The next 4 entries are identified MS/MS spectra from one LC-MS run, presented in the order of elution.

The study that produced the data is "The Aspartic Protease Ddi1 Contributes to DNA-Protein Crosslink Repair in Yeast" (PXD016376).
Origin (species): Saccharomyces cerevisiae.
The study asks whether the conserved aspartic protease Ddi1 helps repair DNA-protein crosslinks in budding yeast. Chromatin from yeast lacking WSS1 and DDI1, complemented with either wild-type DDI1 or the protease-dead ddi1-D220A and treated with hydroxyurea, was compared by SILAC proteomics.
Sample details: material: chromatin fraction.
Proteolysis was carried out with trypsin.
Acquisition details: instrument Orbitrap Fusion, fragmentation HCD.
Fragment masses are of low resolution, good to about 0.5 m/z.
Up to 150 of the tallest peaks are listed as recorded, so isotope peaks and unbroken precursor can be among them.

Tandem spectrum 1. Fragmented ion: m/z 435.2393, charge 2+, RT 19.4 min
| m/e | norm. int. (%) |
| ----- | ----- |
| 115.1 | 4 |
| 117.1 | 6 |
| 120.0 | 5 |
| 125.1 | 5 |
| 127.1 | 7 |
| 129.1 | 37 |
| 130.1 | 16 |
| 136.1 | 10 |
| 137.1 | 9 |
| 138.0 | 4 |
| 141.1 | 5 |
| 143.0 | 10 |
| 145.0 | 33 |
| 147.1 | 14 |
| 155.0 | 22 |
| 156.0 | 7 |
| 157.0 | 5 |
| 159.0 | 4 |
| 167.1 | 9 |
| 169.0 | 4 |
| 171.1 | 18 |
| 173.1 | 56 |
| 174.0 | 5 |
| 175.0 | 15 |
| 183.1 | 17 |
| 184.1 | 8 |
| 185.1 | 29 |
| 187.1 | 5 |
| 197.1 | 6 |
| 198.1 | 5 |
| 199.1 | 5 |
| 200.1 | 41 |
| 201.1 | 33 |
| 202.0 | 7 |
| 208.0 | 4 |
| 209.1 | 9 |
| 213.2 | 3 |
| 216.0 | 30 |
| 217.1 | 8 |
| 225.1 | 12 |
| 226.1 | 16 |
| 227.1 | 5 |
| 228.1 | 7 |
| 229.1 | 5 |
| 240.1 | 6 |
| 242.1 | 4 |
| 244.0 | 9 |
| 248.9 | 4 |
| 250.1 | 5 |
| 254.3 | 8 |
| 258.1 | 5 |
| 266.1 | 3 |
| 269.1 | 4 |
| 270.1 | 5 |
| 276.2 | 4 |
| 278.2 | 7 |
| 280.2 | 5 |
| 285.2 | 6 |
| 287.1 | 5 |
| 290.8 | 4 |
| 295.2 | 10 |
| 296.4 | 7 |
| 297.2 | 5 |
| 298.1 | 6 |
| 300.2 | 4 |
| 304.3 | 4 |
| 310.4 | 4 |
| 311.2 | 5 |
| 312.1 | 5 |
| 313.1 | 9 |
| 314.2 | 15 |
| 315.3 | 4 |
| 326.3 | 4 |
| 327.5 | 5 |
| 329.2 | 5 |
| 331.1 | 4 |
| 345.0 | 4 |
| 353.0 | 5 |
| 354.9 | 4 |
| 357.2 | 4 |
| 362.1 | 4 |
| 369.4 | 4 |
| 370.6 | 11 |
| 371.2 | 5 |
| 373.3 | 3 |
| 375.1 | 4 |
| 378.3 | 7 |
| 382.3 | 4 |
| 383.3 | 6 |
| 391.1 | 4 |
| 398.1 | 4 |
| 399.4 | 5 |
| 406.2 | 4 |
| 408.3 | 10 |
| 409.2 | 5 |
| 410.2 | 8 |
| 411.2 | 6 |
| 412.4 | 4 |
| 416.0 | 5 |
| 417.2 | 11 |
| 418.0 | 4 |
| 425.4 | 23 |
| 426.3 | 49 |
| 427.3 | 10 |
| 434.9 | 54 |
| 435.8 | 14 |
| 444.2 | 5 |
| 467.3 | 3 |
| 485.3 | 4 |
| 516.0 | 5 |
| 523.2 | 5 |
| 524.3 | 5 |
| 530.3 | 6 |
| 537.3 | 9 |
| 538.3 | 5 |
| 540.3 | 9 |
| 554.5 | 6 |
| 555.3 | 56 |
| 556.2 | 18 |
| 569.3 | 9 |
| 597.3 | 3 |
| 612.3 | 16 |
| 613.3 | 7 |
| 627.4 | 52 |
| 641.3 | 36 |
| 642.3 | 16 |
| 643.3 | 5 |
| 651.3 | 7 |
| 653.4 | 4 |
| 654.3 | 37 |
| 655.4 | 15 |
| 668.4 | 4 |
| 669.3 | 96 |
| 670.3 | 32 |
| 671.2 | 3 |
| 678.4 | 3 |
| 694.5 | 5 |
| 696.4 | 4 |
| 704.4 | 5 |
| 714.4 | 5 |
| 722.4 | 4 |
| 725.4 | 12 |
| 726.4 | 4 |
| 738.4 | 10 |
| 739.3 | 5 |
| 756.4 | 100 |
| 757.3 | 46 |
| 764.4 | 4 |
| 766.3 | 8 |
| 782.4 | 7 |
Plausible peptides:
1) LSGGELQR(+10), 0.99
Molecular formula: C29[13C]6H62N8[15N]4O13
Annotated peaks:
mz,ion
167.1,y1-H2O
173.1,a2
183.1,b2-H2O
185.1,y1
240.1,b3-H2O
258.1,b3
295.2,y2-H2O
313.1,y2
408.3,y3-H2O
444.2,b5
537.3,y4-H2O
555.3,y4
556.2,y4 isotope
612.3,y5
613.3,y5 isotope
669.3,y6
670.3,y6 isotope
738.4,y7-H2O
756.4,y7
757.3,y7 isotope

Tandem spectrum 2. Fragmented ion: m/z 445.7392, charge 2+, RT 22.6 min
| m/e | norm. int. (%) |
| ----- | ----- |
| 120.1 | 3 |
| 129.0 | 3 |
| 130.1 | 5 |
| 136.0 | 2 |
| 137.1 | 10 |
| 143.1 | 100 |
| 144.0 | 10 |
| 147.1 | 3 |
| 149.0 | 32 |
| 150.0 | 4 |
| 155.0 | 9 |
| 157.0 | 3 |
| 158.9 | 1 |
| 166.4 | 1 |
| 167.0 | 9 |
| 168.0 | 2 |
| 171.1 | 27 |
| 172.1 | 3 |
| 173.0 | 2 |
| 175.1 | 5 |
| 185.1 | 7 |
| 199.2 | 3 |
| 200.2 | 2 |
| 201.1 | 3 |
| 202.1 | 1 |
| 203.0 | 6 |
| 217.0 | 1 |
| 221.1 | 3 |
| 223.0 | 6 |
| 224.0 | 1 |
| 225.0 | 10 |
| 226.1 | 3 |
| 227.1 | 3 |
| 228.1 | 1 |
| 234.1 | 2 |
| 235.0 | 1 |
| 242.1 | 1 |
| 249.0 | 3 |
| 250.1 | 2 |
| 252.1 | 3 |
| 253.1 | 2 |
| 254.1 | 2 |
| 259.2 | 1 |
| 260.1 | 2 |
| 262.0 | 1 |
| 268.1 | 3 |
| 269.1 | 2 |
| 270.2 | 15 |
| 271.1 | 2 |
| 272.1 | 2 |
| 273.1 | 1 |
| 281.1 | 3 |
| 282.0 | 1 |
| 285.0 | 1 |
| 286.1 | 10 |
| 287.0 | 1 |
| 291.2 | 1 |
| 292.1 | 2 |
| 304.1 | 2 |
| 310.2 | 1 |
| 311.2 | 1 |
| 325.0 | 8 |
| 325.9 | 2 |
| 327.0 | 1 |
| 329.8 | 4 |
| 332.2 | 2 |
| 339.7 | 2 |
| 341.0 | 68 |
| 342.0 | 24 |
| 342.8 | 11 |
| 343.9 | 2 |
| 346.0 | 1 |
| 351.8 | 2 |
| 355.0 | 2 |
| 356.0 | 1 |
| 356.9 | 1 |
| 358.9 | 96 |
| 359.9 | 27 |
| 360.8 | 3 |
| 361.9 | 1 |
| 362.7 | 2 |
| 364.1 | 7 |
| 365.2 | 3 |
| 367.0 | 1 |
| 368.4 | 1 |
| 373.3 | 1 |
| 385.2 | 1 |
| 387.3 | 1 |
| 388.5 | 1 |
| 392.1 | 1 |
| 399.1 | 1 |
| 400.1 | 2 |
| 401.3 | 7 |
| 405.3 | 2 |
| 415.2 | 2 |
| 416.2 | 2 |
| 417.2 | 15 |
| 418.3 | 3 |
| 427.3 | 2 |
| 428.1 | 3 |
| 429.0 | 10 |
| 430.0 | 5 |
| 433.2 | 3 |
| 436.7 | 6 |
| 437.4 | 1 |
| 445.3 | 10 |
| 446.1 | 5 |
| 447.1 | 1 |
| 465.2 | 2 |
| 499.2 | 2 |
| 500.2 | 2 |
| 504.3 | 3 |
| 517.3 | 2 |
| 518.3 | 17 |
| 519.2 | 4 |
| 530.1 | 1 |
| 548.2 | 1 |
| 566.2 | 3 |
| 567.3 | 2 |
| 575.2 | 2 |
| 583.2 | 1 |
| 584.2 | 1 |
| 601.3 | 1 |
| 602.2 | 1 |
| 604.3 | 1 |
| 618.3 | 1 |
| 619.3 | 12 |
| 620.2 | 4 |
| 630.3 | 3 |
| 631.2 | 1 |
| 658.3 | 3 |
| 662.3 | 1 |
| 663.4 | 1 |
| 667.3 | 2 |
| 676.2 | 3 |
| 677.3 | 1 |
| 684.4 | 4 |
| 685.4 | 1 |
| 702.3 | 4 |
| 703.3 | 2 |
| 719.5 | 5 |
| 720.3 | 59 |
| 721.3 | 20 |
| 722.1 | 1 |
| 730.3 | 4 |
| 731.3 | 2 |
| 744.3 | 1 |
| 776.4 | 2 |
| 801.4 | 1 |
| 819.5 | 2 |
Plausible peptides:
1) AVTTTFDK(+8), 0.99
Molecular formula: C33[13C]6H63N7[15N]2O14
Annotated peaks:
mz,ion
137.1,y1-H2O
143.1,a2
155.0,y1
171.1,b2
252.1,y2-H2O
270.2,y2
272.1,b3
417.2,y3
418.3,y3 isotope
500.2,y4-H2O
518.3,y4
519.2,y4 isotope
619.3,y5
620.2,y5 isotope
702.3,y6-H2O
720.3,y6
721.3,y6 isotope

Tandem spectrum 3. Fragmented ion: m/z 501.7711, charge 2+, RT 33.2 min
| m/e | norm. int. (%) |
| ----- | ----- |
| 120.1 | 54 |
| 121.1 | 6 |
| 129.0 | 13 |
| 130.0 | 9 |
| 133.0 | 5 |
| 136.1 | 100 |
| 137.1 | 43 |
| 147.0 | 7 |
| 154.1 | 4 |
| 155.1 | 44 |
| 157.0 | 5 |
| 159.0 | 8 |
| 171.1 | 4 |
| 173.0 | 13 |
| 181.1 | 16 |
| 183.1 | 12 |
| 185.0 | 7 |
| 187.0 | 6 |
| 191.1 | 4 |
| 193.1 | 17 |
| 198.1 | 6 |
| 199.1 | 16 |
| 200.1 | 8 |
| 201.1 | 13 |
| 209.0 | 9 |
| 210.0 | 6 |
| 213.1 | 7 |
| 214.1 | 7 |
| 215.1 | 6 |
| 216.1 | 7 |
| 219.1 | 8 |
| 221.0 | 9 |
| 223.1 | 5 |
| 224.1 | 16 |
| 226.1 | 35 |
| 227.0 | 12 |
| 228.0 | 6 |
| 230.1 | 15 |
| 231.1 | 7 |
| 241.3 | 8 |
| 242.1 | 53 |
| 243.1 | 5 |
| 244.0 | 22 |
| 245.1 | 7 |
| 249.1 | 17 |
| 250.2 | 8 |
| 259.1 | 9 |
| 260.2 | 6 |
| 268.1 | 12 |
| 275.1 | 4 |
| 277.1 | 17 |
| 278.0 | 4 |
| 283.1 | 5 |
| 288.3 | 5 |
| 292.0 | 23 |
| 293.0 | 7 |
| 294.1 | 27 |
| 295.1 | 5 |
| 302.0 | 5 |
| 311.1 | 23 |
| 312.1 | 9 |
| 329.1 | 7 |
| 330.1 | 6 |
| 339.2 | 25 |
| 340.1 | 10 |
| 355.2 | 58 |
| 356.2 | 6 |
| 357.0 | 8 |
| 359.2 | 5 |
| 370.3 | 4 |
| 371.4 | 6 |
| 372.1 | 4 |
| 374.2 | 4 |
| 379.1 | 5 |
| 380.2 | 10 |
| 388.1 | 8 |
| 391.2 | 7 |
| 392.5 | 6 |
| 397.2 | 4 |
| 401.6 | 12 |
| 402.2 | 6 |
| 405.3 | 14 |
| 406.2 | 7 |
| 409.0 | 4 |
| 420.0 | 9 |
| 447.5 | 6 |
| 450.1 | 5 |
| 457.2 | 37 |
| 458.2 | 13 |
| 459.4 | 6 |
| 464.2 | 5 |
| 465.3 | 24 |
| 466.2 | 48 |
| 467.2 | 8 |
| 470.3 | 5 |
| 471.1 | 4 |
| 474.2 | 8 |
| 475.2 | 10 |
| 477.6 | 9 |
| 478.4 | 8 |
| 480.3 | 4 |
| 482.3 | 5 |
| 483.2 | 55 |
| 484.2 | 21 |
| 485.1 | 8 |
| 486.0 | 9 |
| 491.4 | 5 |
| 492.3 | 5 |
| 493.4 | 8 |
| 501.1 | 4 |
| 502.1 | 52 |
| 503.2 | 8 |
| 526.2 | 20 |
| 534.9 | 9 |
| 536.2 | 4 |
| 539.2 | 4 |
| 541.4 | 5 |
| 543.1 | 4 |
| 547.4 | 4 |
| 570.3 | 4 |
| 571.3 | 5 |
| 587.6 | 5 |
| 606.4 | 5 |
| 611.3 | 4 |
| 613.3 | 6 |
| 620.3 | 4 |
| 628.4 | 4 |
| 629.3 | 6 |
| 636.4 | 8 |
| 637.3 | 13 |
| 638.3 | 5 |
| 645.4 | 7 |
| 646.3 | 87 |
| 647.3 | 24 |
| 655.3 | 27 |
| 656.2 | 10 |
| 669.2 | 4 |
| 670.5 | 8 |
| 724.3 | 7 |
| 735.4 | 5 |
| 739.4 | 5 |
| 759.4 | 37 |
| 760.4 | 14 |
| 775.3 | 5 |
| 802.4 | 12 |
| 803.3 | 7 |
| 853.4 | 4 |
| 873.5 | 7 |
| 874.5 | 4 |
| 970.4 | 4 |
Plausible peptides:
1) ENLYQLSK(+8), 0.99
Molecular formula: C38[13C]6H71N9[15N]2O15
Annotated peaks:
mz,ion
136.1,imm Y
155.1,y1
216.1,a2
224.1,y2-H2O
226.1,b2-H2O
242.1,y2
244.0,b2
329.1,a3
339.2,b3-H2O
355.2,y3
356.2,y3 isotope
357.0,b3
380.2,y6++
465.3,y4-H2O
483.2,y4
484.2,y4 isotope
629.3,y5-NH3
646.3,y5
647.3,y5 isotope
759.4,y6
760.4,y6 isotope
873.5,y7
874.5,y7 isotope

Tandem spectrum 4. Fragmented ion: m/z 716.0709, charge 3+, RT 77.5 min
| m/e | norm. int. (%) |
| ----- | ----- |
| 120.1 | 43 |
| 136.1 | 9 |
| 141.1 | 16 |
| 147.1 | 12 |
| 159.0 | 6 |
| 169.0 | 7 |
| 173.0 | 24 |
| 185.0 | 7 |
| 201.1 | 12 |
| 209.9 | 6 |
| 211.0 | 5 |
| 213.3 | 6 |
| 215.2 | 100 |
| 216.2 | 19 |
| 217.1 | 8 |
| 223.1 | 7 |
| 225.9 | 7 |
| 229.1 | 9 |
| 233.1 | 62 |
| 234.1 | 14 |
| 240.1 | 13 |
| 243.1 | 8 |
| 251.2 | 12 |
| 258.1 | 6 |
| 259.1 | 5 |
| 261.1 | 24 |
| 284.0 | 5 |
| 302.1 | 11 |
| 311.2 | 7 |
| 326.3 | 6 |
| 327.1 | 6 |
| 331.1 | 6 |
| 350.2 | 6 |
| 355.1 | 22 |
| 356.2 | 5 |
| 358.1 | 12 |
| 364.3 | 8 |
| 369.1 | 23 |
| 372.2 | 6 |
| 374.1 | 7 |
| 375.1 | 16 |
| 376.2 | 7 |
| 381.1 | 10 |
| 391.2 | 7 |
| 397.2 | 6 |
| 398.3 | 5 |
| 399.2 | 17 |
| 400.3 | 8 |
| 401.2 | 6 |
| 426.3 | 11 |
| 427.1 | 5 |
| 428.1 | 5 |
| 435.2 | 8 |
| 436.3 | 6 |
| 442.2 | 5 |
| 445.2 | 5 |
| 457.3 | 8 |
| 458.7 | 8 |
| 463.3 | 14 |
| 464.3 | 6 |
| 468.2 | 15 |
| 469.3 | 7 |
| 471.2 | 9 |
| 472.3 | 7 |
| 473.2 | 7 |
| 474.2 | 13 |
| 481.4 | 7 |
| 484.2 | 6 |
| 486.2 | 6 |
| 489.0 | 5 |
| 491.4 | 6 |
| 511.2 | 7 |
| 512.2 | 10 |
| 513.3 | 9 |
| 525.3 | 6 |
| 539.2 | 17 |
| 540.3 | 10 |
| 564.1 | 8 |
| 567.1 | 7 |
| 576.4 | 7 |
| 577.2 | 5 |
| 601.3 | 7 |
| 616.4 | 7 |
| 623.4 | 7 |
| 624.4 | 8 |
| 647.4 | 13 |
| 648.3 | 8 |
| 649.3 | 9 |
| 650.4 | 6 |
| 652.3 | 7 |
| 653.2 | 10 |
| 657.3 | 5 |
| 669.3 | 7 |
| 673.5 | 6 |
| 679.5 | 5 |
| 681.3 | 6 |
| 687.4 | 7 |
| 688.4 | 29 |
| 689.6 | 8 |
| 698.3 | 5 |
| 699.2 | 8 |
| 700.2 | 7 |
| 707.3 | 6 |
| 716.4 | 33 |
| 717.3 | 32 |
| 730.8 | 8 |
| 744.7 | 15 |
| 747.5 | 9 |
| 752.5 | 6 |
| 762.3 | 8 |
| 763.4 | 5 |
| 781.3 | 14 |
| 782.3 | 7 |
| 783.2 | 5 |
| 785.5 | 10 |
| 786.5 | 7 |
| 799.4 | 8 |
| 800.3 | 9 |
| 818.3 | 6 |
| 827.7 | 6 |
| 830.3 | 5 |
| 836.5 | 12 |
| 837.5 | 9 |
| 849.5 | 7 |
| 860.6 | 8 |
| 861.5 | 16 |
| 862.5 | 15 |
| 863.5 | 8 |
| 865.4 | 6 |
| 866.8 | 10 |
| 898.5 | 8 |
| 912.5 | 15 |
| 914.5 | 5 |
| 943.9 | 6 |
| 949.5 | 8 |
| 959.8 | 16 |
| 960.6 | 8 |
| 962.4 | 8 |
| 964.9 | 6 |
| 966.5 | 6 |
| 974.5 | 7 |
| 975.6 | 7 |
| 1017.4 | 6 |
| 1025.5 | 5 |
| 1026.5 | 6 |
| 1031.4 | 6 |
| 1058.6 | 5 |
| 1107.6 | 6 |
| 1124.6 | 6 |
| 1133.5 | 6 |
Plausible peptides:
1) FLPAADALLEMIVLHLPSPV, 0.99
Molecular formula: C102H164N22O26S
Annotated peaks:
mz,ion
120.1,imm F
215.2,y2
233.1,a2
261.1,b2
302.1,y3
358.1,b3
399.2,y4
512.2,y5
649.3,y6
799.4,b8
861.5,y8
912.5,b9